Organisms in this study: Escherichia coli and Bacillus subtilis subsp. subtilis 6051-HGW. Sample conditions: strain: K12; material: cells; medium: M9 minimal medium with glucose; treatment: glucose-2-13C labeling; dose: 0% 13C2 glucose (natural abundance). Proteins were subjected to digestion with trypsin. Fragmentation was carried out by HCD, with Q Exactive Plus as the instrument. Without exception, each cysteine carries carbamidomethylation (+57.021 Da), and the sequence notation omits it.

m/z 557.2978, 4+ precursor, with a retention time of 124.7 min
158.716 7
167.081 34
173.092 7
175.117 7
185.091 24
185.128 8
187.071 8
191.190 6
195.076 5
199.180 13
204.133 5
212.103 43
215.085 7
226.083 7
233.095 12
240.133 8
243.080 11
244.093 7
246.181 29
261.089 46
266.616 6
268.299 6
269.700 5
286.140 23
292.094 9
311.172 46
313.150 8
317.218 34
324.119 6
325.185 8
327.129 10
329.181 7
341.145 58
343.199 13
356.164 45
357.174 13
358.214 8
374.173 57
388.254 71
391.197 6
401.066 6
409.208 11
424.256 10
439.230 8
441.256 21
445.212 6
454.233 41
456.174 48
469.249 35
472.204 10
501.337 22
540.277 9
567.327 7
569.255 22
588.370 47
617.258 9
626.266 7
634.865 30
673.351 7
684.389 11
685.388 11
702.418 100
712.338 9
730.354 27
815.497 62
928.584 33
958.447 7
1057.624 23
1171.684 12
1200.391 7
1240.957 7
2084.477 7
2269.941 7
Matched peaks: 246.181 is y2, 317.218 is y3, 388.254 is y4, 501.337 is y5, 588.370 is y6, 702.418 is y7, 815.497 is y8, 928.584 is y9, 1057.624 is y10, 634.865 is y12^2, 261.089 is b2, 374.173 is b3, 958.447 is b9, 685.388 is y7-NH3, 343.199 is y7-NH3^2, 243.080 is b2-H2O, 356.164 is b3-H2O, 469.249 is b4-H2O, 540.277 is b5-H2O, 712.338 is b7-H2O, 233.095 is a2, 185.128 is IA internal, 187.071 is AD internal, 212.103 is PN internal, 226.083 is NE-H2O internal, 244.093 is NE internal, 286.140 is DGI internal, 327.129 is DPN internal, 341.145 is PNE internal, 357.174 is NEL internal, 358.214 is MLI internal, 456.174 is DPNE internal
Rank 1: EMLIADGIDPNELLNSLAAVK (99%)
Modified residues: none
Formula: C97H164N24O33S
Precursor mass error: +0.3 ppm
Intensity explained: 67%
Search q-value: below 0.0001
Protein: DNA-binding protein H-NS (hns, P0ACG0)
Protein positions: 63-83
Neutral mass: 2225.162 Da
Order not fixed by the main ion series: E1-M2, I4-D9, P10-N11, V20-K21